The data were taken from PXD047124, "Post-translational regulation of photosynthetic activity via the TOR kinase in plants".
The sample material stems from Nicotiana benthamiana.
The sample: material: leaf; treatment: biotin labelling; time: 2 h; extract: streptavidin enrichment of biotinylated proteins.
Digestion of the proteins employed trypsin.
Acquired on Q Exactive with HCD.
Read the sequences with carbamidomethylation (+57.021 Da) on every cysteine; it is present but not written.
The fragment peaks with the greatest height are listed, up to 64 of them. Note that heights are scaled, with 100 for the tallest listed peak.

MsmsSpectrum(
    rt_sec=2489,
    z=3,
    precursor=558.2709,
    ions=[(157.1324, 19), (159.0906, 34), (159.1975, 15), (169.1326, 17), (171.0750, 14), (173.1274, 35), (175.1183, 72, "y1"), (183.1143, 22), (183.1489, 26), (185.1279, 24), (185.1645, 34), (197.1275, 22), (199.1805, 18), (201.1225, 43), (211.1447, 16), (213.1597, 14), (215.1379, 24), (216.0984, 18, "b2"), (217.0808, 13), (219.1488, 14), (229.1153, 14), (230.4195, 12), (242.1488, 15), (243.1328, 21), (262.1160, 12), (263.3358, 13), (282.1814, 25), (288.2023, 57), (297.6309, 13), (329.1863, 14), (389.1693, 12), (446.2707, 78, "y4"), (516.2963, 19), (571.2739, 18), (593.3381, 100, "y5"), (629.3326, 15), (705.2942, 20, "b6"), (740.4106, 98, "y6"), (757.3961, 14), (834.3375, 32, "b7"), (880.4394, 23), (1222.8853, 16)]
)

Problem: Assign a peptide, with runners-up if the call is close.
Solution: TNM(+15.99)NVEEVFFSIAR - 99%

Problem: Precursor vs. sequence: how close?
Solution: The calculated m/z is 558.2715, so the error is -1.1 ppm.

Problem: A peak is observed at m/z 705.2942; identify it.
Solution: Identity of m/z 705.2942: b6 - the first 6 residues (TNMNVE), charge 1+.